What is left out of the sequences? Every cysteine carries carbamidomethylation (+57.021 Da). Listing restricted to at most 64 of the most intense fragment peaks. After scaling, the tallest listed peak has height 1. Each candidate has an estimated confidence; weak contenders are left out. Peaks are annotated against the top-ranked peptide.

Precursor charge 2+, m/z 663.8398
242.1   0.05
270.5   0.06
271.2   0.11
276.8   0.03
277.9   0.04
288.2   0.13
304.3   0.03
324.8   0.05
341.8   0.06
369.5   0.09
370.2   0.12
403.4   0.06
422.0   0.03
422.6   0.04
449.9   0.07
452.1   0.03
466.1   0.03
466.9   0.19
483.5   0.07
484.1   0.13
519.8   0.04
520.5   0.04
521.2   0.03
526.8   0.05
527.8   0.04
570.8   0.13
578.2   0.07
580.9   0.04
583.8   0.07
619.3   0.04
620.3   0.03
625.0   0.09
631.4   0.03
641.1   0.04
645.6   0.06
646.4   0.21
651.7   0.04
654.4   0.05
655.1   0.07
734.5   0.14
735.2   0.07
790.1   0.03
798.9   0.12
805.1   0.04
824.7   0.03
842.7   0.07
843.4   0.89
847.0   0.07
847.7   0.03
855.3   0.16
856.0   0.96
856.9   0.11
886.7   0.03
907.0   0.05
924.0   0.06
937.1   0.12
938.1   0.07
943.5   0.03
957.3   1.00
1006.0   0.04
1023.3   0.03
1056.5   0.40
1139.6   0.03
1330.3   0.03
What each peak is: 271.2: b3 | 370.2: b4 | 403.4: y3 | 466.1: b5-H2O | 466.9: b5-NH3 | 484.1: b5 | 578.2: y10++ | 631.4: y5 | 843.4: y7 | 957.3: y8 | 1023.3: b10 | 1056.5: y9
Peptide call: GNVVNPDDIVER
Estimated probability: 99%
Mods: none
Monoisotopic mass: 1325.6575 Da
Error: +5.7 ppm
Intensity explained: 43%
Bond coverage: 7 of 11
From protein: Leucine--tRNA ligase (leuS, A0A2T5IKM5)
Species: Trichococcus patagoniensis
Observed mass: 1325.665 Da

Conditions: This sample is of Trichococcus patagoniensis origin. Recorded for this sample: strain: DSM 18806T; material: cells; treatment: growth at 0 °C; extract: French press lysate, in-gel tryptic digest; fraction: gel slice a. Protease: trypsin. These are CID spectra acquired on LTQ Orbitrap. Fragment tolerance: 0.5 m/z.